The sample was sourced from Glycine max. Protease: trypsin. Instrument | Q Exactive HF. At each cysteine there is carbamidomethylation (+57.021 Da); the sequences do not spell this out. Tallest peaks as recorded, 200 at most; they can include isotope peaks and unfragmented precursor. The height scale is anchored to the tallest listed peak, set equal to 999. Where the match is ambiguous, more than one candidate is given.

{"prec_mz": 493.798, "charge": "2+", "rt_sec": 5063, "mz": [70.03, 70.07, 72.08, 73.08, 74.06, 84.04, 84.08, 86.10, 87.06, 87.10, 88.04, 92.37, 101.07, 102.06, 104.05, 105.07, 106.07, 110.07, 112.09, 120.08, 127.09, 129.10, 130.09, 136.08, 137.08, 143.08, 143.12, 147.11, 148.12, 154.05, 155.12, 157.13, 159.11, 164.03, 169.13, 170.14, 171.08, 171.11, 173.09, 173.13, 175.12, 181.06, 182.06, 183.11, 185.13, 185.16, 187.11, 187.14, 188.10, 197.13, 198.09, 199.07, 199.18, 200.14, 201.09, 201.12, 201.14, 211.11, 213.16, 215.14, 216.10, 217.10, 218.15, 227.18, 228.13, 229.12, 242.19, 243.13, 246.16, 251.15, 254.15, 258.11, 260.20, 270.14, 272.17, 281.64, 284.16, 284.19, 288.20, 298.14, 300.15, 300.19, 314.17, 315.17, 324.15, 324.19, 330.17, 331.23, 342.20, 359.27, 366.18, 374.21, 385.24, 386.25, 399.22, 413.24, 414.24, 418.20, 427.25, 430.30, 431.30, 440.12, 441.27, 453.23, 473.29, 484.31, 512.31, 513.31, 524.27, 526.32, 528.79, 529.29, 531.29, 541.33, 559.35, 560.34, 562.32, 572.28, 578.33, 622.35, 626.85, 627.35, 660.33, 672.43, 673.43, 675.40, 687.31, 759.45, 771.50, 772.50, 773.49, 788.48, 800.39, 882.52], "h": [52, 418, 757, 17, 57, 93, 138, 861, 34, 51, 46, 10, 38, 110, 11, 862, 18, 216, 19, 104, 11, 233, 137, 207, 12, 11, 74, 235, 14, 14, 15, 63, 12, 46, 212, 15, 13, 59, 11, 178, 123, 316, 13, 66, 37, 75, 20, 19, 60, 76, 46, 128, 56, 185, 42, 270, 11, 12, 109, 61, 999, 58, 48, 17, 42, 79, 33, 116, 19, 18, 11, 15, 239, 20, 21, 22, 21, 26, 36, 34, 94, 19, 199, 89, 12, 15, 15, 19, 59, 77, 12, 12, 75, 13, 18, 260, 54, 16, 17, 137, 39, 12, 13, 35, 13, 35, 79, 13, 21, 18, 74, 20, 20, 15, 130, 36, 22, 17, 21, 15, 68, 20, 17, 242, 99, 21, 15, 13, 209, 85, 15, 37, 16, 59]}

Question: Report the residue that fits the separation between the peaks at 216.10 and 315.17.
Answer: The match is valine (V): gap 99.07, residue mass 99.07.

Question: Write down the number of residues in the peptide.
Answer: 9 amino acid residues.

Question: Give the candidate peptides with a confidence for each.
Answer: SQVLEAVLK 0.99

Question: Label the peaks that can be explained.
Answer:
  147.11 y1
  260.20 y2
  359.27 y3
  430.30 y4
  559.35 y5
  672.43 y6
  771.50 y7
  216.10 b2
  315.17 b3
  129.10 y1-H2O
  130.09 y1-NH3
  242.19 y2-H2O
  541.33 y5-H2O
  882.52 y8-NH3
  441.27 y8-H2O²⁺
  198.09 b2-H2O
  199.07 b2-NH3
  298.14 b3-NH3
  188.10 a2
  143.12 int. AV-CO
  171.11 int. AV
  173.09 int. EA-CO
  185.16 int. VL-CO
  200.14 int. QV-CO
  201.09 int. EA
  213.16 int. VL
  215.14 int. LE-CO
  228.13 int. QV
  243.13 int. LE
  284.19 int. AVL
  300.15 int. EAV
  314.17 int. LEA
  324.19 int. VLE-H2O
  342.20 int. VLE
  413.24 int. VLEA
  72.08 immonium V
  84.04 immonium E-H2O
  84.08 immonium K-NH3
  86.10 immonium L/I
  101.07 immonium Q
  102.06 immonium E
  73.08 immonium V M+1
  87.10 immonium L/I M+1
  148.12 y1 M+1
  201.14 int. QV-CO M+1
  217.10 b2 M+1
  414.24 int. VLEA M+1
  431.30 y4 M+1
  560.34 y5 M+1
  673.43 y6 M+1
  772.50 y7 M+1

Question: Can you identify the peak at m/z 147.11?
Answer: mz=147.11; ion=y1; description=the last residue (K), charge 1+

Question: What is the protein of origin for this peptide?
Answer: Plasma membrane ATPase (LOC100782459, I1KCP1), residues 5 to 13; it is shared, with other genes numbering 3.

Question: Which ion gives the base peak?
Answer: The annotation at m/z 216.10 is b2, which stands for the first 2 residues (SQ), charge 1+.